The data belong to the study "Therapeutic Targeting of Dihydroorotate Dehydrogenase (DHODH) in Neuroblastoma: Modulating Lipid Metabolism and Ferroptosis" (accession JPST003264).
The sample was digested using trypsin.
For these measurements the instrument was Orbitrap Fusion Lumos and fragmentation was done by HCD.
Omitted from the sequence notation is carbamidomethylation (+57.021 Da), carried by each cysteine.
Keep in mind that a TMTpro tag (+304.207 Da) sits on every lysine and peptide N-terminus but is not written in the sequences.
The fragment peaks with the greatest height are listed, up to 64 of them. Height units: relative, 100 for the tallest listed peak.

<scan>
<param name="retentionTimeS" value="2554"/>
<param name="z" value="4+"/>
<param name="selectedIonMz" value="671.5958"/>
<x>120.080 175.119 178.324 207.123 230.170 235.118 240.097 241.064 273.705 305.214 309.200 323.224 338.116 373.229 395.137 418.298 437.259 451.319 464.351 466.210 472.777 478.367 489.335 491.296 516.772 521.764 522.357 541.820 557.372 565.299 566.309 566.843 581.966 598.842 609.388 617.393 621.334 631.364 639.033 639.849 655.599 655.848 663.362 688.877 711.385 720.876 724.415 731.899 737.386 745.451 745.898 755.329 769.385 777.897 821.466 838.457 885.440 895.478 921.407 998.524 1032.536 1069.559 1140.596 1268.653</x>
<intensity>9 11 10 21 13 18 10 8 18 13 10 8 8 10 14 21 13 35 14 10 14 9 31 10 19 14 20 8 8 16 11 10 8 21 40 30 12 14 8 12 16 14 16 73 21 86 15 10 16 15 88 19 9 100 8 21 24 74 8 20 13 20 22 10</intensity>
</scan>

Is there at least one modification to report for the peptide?
Yes, it has oxidation on M3.

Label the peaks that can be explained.
451.319: y1 +K, 522.357: y2 +A, 609.388: y3 +S, 724.415: y4 +D, 838.457: y5 +N, 895.478: y6 +G, 1032.536: y7 +H, 516.772: y7(2+), 565.299: y8(2+) +P, 491.296: b5(2+), 541.820: b6(2+) +T, 598.842: b7(2+) +N, 663.362: b8(2+) +E, 720.876: b9(2+) +D, 777.897: b10(2+) +N, 557.372: b2-17, 769.385: b10-17(2+), 655.599: p-64(4+), 120.080: immonium F, 305.214: cleaved tag, 655.848: p-64(4+)+i

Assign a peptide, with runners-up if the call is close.
RIM(ox)LFTNEDNPHGNDSAK
Assignment confidence: high, 98%
Also possible: none in contention

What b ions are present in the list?
b5, b6, b7, b8, b9 and b10.

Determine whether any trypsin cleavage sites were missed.
n = 1; after R1.

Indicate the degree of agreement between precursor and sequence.
The calculated m/z equals 671.5993; accordingly, the error equals -5.2 ppm.